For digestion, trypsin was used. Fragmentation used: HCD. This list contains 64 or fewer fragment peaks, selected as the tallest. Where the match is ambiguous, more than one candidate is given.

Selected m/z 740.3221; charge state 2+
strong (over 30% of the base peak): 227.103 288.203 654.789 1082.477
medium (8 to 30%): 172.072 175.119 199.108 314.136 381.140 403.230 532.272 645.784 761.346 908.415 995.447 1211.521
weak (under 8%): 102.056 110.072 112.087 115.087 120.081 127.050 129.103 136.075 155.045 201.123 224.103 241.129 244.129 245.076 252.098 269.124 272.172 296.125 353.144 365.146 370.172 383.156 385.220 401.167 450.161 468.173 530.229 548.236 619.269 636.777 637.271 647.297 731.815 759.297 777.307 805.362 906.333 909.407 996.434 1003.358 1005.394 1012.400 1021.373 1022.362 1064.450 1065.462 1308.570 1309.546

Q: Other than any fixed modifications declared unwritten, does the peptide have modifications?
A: Yes - deamidation on N11.

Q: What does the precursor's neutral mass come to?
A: 1478.630 Da, from (m/z − 1.00728) × 2.

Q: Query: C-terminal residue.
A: R, arginine.

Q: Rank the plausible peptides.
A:
1) GNPESSFNDEN(deam)LR: 99%

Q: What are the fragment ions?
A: y1 (175.119), y2 (288.203), y3 (403.230), y4 (532.272), y5 (647.297), y6 (761.346), y7 (908.415), y8 (995.447), y9 (1082.477), y10 (1211.521), y11 (1308.570), y11^2 (654.789), b2 (172.072), b3 (269.124), y3-H2O (385.220), y11-H2O^2 (645.784), b2-NH3 (155.045), b3-NH3 (252.098), b4-NH3 (381.140), b5-NH3 (468.173), a3 (241.129), prec-NH3^2 (731.815), int. PE-CO (199.108), int. PE (227.103), int. DE (245.076), int. PES-H2O (296.125), int. PES (314.136), int. PESS (401.167), int. PESSF (548.236), Imm-E (102.056), Imm-R-NH3 (112.087), Imm-F (120.081)